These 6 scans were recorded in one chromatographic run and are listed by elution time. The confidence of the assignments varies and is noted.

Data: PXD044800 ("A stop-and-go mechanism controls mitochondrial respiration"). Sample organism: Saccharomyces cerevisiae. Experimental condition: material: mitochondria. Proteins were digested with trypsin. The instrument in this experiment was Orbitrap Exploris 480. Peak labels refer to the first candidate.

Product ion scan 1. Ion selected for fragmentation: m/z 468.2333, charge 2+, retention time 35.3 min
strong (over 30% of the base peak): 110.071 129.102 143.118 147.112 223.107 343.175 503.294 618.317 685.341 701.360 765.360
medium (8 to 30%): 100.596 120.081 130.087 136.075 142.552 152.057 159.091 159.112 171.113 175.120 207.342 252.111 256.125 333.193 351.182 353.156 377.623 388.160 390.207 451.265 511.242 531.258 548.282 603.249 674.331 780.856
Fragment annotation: 175.120 (y(1)); 390.207 (y(3)); 503.294 (y(4)); 618.317 (y(5)); 765.360 (y(6)); 171.113 (b(2)); 674.331 (b(6)); 701.360 (y(6)-CH4SO); 143.118 (a(2))
Peptide: AVM(ox)DLQSR
Confidence: confident
Modified residues: oxidation on M3; Intensity explained: 33%; Cleavages seen: 6 of 7; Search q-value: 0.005; Neutral mass: 934.452 Da

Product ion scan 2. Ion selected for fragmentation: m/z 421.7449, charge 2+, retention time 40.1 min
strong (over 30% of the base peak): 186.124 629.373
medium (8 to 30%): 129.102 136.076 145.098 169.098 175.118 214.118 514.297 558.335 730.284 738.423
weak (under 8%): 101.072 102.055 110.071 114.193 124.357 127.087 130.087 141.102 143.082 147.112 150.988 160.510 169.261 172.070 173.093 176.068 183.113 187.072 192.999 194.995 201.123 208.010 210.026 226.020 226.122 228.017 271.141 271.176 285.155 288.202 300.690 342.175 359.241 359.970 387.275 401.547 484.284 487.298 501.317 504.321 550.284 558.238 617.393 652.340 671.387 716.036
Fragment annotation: 175.118 (y(1)); 288.202 (y(2)); 359.241 (y(3)); 487.298 (y(4)); 558.335 (y(5)); 629.373 (y(6)); 214.118 (b(2)); 285.155 (b(3)); 271.176 (y(2)-NH3); 186.124 (a(2)); 143.082 (int. AA); 271.141 (int. AAQ); 342.175 (int. AAQA); 101.072 (imm Q)
Peptide: NVAAQAIR
Confidence: confident
Modified residues: none; Intensity explained: 52%; Cleavages seen: 6 of 7; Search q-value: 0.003; Neutral mass: 841.475 Da

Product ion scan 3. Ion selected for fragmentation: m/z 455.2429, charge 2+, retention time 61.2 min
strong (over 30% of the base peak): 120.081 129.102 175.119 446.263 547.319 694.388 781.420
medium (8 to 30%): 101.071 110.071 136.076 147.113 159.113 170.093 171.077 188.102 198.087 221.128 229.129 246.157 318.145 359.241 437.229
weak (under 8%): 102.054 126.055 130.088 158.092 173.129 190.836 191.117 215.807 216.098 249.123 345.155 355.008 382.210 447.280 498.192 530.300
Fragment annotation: 175.119 (y(1)); 246.157 (y(2)); 359.241 (y(3)); 547.319 (y(5)); 694.388 (y(6)); 781.420 (y(7)); 216.098 (b(2)); 158.092 (y(1)-NH3); 229.129 (y(2)-NH3); 530.300 (y(5)-NH3); 382.210 (y(7)-H2O 2+); 198.087 (b(2)-H2O); 345.155 (b(3)-H2O); 101.071 (a(1)); 188.102 (a(2)); 221.128 (int. FT-CO); 249.123 (int. FT); 120.081 (imm F)
Peptide: QSFTSIAR
Confidence: confident
Modified residues: none; Intensity explained: 63%; Cleavages seen: 6 of 7; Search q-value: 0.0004; Neutral mass: 908.471 Da

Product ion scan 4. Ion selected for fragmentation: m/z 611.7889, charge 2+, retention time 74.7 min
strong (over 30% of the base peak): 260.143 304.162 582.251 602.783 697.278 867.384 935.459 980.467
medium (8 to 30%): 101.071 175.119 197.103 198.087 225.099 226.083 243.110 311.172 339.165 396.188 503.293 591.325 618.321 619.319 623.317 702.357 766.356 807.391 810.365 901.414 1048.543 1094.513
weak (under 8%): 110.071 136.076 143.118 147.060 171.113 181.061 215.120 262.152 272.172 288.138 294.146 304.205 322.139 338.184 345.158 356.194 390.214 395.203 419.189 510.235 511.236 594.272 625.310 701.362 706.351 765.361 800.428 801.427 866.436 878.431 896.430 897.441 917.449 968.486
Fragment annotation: 175.119 (y(1)); 304.162 (y(2)); 419.189 (y(3)); 582.251 (y(4)); 697.278 (y(5)); 810.365 (y(6)); 867.384 (y(7)); 980.467 (y(8)); 1094.513 (y(9)); 243.110 (b(2)); 356.194 (b(3)); 225.099 (b(2)-H2O); 226.083 (b(2)-NH3); 338.184 (b(3)-H2O); 339.165 (b(3)-NH3); 395.203 (b(4)-H2O); 396.188 (b(4)-NH3); 623.317 (b(6)-H2O); 101.071 (a(1)); 602.783 (precursor-H2O 2+); 143.118 (int. LG-CO); 171.113 (int. LG); 136.076 (imm Y)
Peptide: QNLGLDYDER
Confidence: confident
Modified residues: none; Intensity explained: 53%; Cleavages seen: 9 of 9; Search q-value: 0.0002; Neutral mass: 1221.563 Da

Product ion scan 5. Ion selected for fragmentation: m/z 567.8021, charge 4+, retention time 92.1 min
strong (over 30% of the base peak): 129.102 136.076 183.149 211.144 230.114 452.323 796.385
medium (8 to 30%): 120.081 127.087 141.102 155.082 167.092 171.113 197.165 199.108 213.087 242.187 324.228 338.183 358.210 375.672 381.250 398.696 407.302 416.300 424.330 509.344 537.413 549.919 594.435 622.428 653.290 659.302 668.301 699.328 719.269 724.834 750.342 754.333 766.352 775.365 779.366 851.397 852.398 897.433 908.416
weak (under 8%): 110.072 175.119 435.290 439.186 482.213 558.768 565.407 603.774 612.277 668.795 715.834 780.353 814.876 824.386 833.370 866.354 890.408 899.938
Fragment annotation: 230.114 (y(2)); 358.210 (y(3)); 699.328 (y(6)); 796.385 (y(7)); 398.696 (y(7) 2+); 897.433 (y(8)); 603.774 (y(10) 2+); 668.301 (y(11) 2+); 724.834 (y(12) 2+); 775.365 (y(13) 2+); 852.398 (y(15) 2+); 242.187 (b(2)); 452.323 (b(4)); 565.407 (b(5)); 622.428 (b(6)); 213.087 (y(2)-NH3); 715.834 (y(12)-H2O 2+); 766.352 (y(13)-H2O 2+); 814.876 (y(14)-H2O 2+); 899.938 (y(16)-H2O 2+); 424.330 (a(4)); 537.413 (a(5)); 594.435 (a(6)); 127.087 (int. GP-CO); 155.082 (int. GP); 171.113 (int. LG); 183.149 (int. IP-CO); 199.108 (int. PT); 211.144 (int. IP); 324.228 (int. IPL); 381.250 (int. PLLG); 439.186 (int. PPED); 750.342 (int. PTLEDH(cam)); 110.072 (imm H)
Peptide: KIPLLGPTLEDH(cam)TPPEDKPN
Confidence: likely
Also possible: KIPLLGPTLED(cam)HTPPEDKPN [unlikely]
Localization is not certain.
Neutral mass: 2267.179 Da

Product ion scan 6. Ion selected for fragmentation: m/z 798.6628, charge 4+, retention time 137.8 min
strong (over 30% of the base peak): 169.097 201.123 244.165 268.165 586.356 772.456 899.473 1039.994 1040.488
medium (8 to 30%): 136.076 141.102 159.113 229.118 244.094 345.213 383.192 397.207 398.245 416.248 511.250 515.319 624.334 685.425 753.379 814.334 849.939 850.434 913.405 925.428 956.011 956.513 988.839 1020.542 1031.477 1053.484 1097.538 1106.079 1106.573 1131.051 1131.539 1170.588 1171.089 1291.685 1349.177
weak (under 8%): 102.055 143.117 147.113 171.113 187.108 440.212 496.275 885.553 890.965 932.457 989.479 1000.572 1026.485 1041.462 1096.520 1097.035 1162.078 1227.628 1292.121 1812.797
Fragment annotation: 147.113 (y(1)); 244.165 (y(2)); 345.213 (y(3)); 416.248 (y(4)); 515.319 (y(5)); 586.356 (y(6)); 685.425 (y(7)); 772.456 (y(8)); 1000.572 (y(10)); 849.939 (y(15) 2+); 899.473 (y(16) 2+); 956.011 (y(17) 2+); 1170.588 (y(21) 2+); 229.118 (b(2)); 397.207 (b(4)); 496.275 (b(5)); 624.334 (y(12)-NH3 2+); 890.965 (y(16)-NH3 2+); 1162.078 (y(21)-NH3 2+); 201.123 (a(2)); 141.102 (int. PA-CO); 143.117 (int. AV-CO); 159.113 (int. SV-CO); 169.097 (int. PA); 171.113 (int. AV); 187.108 (int. SV); 244.094 (int. DQ); 268.165 (int. PAV); 102.055 (imm E); 136.076 (imm Y); 850.434 (y(15) 2+ 13C); 956.513 (y(17) 2+ 13C); 1171.089 (y(21) 2+ 13C)
Peptide: DIPAVNGAIEGDQIVYRDYTDISVAVATPK with an M+1 precursor
Confidence: probable
Modified residues: none; Intensity explained: 64%; Cleavages seen: 16 of 29; Neutral mass: 3190.622 Da (M+1 peak)